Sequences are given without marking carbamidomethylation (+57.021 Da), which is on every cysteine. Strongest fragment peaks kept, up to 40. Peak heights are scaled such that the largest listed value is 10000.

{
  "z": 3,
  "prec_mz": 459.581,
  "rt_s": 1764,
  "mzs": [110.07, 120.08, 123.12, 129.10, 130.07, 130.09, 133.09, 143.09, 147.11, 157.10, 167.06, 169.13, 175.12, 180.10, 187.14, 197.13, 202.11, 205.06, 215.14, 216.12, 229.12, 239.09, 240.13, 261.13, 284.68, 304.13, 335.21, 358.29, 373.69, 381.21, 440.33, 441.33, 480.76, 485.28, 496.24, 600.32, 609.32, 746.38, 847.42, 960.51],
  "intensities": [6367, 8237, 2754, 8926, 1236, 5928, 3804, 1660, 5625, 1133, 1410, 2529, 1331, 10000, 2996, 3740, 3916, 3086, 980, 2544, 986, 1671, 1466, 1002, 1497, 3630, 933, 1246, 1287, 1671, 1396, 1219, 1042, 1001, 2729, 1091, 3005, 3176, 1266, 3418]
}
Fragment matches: 147.11 is y_1 | 381.21 is y_3 | 496.24 is y_4 | 609.32 is y_5 | 746.38 is y_6 | 373.69 is y_6²⁺ | 847.42 is y_7 | 960.51 is y_8 | 480.76 is y_8²⁺ | 261.13 is b_2 | 129.10 is y_1-H2O | 130.09 is y_1-NH3 | 197.13 is b_2-CH4SO | 304.13 is int(M[+15.9949]GV) | 110.07 is H immonium | 120.08 is F immonium
Ranking:
1. IM[+15.9949]GVLTHLDSFK | confident, 99%
Molecular formula: C62H101N15O18S
Calculated monoisotopic mass: 1375.7170 Da
Share of listed intensity explained: 54%
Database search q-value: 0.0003
From protein: Ribosome biogenesis protein BMS1 homolog (BMS1, Q14692)
Protein positions: 179-190
Organism: Homo sapiens
Observed mass: 1375.721 Da
Residues the ladder does not order: I1-M2, G3-V4, S10-F11

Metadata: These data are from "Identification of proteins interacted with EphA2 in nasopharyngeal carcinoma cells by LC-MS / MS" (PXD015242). The origin of the sample is Homo sapiens. Experimental condition: strain: 5-8F nasopharyngeal carcinoma cell line; material: cell lysate; health: nasopharyngeal carcinoma; extract: anti-EphA2 co-immunoprecipitate, SDS-PAGE in-gel tryptic digest. Protease for the digest: trypsin. MS/MS on Q Exactive, fragmentation by HCD.